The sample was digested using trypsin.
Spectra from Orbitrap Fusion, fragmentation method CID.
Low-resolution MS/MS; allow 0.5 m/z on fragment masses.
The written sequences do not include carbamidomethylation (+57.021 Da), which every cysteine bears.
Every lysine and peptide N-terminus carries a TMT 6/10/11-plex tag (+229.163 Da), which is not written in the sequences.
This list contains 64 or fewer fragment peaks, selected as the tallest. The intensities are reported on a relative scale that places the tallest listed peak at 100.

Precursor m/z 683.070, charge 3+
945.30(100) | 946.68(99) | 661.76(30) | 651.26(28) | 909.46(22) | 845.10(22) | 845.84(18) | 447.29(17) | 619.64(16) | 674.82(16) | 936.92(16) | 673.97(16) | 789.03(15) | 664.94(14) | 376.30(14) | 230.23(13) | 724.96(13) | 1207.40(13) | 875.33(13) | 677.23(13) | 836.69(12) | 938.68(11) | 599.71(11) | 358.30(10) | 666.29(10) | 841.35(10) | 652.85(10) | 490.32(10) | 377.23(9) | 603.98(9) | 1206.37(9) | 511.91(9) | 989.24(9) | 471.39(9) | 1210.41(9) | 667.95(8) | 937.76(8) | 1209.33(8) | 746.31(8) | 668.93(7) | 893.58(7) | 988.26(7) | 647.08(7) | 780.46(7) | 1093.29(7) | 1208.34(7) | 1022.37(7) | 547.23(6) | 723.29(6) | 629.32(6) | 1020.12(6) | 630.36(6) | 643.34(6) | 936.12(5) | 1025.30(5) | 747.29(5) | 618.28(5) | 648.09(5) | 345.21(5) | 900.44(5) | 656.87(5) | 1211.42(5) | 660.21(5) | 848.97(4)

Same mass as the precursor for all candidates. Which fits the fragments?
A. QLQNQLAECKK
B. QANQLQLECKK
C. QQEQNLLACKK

Answer: A
Matching b and y ions: 19 for A, 9 for B and 7 for C.

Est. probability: 0.99
Identified fragments: 845.84 is y10²⁺ | 447.29 is y3²⁺ | 789.03 is y9²⁺ | 376.30 is y1 | 724.96 is y8²⁺ | 677.23 is precursor-H2O³⁺ | 836.69 is b10²⁺ or y10-H2O²⁺ | 358.30 is b1 | 841.35 is b5 | 603.98 is y6²⁺ | 511.91 is y4²⁺ | 471.39 is b2 | 667.95 is y7²⁺ | 893.58 is y3